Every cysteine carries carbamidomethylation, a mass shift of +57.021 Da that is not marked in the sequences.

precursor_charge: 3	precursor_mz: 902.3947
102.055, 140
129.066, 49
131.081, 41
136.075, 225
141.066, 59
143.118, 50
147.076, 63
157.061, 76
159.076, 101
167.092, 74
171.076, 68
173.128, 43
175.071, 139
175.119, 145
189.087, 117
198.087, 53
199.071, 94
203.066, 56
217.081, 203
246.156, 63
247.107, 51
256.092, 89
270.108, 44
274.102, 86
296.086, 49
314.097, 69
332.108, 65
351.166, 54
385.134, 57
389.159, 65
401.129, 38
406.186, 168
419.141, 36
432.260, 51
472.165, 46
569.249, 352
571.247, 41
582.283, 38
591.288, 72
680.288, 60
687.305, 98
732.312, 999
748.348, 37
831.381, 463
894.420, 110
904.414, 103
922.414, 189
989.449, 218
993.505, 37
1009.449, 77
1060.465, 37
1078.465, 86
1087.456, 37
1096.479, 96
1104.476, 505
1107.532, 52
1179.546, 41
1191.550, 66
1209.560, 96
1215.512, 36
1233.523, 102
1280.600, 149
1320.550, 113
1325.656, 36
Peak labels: imm(E) 102.06 | SA-CO internal 131.08 | imm(Y) 136.08 | SA-H2O internal 141.07 | a(2) 147.08 | b(2)-H2O 157.06 | SA internal 159.08 | ST-H2O internal 171.08 | b(2) 175.07 | y(1) 175.12 | ST internal 189.09 | SE-H2O internal 199.07 | DS internal 203.07 | SE internal 217.08 | y(2) 246.16 | DSA-H2O internal 256.09 | DSA internal 274.10 | SED-H2O internal 314.10 | SED internal 332.11 | y(3)-NH3 389.16 | y(3) 406.19 | SEDS internal 419.14 | y(4) 569.25 | y(5) 732.31 | y(6) 831.38 | y(8) 989.45 | y(9)-NH3 1087.46 | y(9) 1104.48 | y(10)-H2O 1215.51 | y(10) 1233.52 | y(11) 1320.55
Suggested sequence: SSSTAYMELNSLTSEDSAVYYCAR
Conf.: fairly high, 90%
Precursor error: -0.4 ppm
Explained intensity: 70%
Bonds covered: 11 of 23
Neutral mass: 2704.162 Da
Order taken from the database: S3-T13, S17-A18

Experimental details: The enzyme used for digestion was trypsin. Peptides were fragmented with HCD and the spectra were recorded on Q Exactive HF.